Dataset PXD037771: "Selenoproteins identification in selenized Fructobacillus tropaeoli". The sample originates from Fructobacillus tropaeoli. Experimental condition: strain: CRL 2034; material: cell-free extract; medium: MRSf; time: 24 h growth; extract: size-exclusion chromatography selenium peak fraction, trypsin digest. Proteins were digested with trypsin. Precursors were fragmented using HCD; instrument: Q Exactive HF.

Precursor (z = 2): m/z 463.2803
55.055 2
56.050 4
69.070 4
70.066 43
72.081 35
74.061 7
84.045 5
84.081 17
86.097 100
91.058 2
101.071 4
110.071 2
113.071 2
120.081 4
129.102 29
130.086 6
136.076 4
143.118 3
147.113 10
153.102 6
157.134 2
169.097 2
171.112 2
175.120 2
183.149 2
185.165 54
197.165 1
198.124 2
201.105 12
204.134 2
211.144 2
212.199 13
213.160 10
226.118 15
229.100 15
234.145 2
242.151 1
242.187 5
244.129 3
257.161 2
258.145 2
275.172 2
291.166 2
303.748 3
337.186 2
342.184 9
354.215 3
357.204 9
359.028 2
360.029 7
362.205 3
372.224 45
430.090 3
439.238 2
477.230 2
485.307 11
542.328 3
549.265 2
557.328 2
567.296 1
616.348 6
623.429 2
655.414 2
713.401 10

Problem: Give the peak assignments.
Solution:
y1	147.113
y2	275.172
y3	372.224
y4	485.307
y5	616.348
y6	713.401
y6++	357.204
b2	213.160
y1-H2O	129.102
y1-NH3	130.086
y2-H2O	257.161
y2-NH3	258.145
y3-H2O	354.215
a2	185.165
internal IP-CO	183.149
internal PQ-CO	198.124
internal PM-CO	201.105
internal IP	211.144
internal PQ	226.118
internal PM	229.100
internal IPM	342.184
internal PMLP	439.238
internal PMLPQ	567.296
P immonium	70.066
V immonium	72.081
Q-NH3 immonium	84.045
K-NH3 immonium	84.081
L/I immonium	86.097
Q immonium	101.071

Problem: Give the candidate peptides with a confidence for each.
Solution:
1. VIPMLPQK | firm